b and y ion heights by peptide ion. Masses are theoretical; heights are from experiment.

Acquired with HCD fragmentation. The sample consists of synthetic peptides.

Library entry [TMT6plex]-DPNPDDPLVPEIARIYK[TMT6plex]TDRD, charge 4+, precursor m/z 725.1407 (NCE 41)
290.146;37 [y2]
345.197;75 [b1]
405.173;2 [y3]
442.250;15 [b2]
493.954;2 [y10+++]
506.221;2 [y4]
513.775;1 [y6++]
556.293;100 [b3]
569.319;14 [y12+++]
570.317;2 [y7++]
602.342;4 [y13+++]
653.346;2 [b4]
672.388;4 [y15+++]
683.886;1 [y9++]
740.428;7 [y10++]
768.373;14 [b5]
804.949;2 [y11++]
853.475;47 [y12++]
883.399;61 [b6]
903.010;10 [y13++]
959.552;4 [y14++]
980.452;2 [b7]
1008.078;17 [y15++]
1026.542;2 [y6]
1093.536;4 [b8]
1139.626;3 [y7]
1531.784;2 [b12]

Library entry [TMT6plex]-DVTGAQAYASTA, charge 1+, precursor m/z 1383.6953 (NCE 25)
345.197;13 [b1]
444.266;16 [b2]
512.235;2 [y5]
545.313;20 [b3]
602.335;12 [b4]
673.372;35 [b5]
711.331;3 [y7]
801.430;71 [b6]
839.389;2 [y9]
872.468;91 [b7]
940.437;3 [y10]
1035.531;100 [b8]
1106.568;93 [b9]
1193.600;44 [b10]
1294.648;33 [b11]

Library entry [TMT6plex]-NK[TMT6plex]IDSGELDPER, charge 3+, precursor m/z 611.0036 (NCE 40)
175.119;42 [y1]
304.162;2 [y2]
344.213;4 [b1]
351.239;7 [b2++]
401.214;100 [y3]
407.781;2 [b3++]
465.295;28 [b4++]
508.811;3 [b5++]
537.321;4 [b6++]
601.843;18 [b7++]
629.325;1 [y5]
658.385;4 [b8++]
715.898;23 [b9++]
902.421;4 [y8]

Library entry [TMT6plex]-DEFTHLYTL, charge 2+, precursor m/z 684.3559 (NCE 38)
132.102;1 [y1]
233.150;9 [y2]
345.197;5 [b1]
396.213;2 [y3]
430.211;100 [b5++]
474.240;11 [b2]
486.753;19 [b6++]
568.285;3 [b7++]
621.308;18 [b3]
722.356;84 [b4]
859.415;18 [b5]
972.499;2 [b6]